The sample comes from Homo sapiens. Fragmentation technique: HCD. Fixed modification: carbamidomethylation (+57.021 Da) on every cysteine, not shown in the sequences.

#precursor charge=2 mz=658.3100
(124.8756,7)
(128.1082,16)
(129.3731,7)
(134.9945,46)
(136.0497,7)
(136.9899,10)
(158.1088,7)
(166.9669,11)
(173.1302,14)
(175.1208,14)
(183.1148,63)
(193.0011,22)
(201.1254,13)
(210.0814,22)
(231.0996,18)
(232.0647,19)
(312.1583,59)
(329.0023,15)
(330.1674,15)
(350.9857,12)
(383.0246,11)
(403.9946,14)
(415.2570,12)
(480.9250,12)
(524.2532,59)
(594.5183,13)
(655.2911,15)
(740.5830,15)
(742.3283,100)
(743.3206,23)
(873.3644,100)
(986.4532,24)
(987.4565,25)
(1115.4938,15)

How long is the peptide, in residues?
11 amino acid residues.

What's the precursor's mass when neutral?
The neutral mass is 1314.605 Da, from (m/z − 1.00728) × 2.

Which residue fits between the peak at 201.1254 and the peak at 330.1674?
The step is 129.0420; glutamate (E) has residue mass 129.0426 and matches it.

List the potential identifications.
VTEIMSMGYER
ID confidence: 0.99

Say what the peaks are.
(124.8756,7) [?]
(128.1082,16) [?]
(129.3731,7) [?]
(134.9945,46) [?]
(136.0497,7) [?]
(136.9899,10) [?]
(158.1088,7) [?]
(166.9669,11) [?]
(173.1302,14) [a2]
(175.1208,14) [y1]
(183.1148,63) [b2-H2O]
(193.0011,22) [?]
(201.1254,13) [b2]
(210.0814,22) [?]
(231.0996,18) [int(TE)]
(232.0647,19) [?]
(312.1583,59) [b3-H2O]
(329.0023,15) [?]
(330.1674,15) [b3]
(350.9857,12) [?]
(383.0246,11) [?]
(403.9946,14) [?]
(415.2570,12) [?]
(480.9250,12) [?]
(524.2532,59) [y4]
(594.5183,13) [?]
(655.2911,15) [y5]
(740.5830,15) [?]
(742.3283,100) [y6]
(743.3206,23) [?]
(873.3644,100) [y7]
(986.4532,24) [y8]
(987.4565,25) [y8 13C]
(1115.4938,15) [y9]

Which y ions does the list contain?
y1, y4, y5, y6, y7, y8 and y9.

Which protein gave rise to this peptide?
UV excision repair protein RAD23 homolog B (RAD23B, P54727), residues 194 to 204.

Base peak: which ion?
The signal at m/z 873.3644 corresponds to y7, namely the last 7 residues (MSMGYER), charge 1+.